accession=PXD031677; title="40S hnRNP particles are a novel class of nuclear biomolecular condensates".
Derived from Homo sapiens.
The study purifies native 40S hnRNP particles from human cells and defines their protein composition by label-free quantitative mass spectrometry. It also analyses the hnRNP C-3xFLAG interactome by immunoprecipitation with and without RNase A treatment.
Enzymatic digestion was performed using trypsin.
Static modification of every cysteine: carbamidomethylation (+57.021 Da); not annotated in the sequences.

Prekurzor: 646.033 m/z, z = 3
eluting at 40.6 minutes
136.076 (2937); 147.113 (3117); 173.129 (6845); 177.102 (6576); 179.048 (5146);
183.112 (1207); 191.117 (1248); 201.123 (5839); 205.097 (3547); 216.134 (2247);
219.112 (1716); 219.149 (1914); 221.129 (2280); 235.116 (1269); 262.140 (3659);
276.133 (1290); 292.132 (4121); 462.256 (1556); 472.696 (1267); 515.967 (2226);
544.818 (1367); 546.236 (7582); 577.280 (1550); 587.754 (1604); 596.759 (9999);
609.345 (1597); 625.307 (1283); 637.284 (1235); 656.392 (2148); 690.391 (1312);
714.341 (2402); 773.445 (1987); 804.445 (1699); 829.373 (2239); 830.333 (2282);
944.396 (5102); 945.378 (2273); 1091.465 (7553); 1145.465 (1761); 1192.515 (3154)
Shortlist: {"ISKEVLAGRPLFPHVLC": 0.90}
Elemental formula: C89H146N24O22S | Monoisotopic mass: 1935.0764 Da | Intensity explained: 26% | Bond coverage: 7 of 16 | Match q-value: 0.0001 | Protein match: Heterogeneous nuclear ribonucleoprotein U (HNRNPU, Q00839) | Residues: 434-450 | Specificity: one end was not made by the enzyme
Annotated peaks: 173.129 a2 | 201.123 b2 | 179.048 y1 | 292.132 y2 | 656.392 b12^2 | 773.445 b14^2 | 804.445 y14^2 | 690.391 y12^2 | 625.307 y5 | 183.112 b2-H2O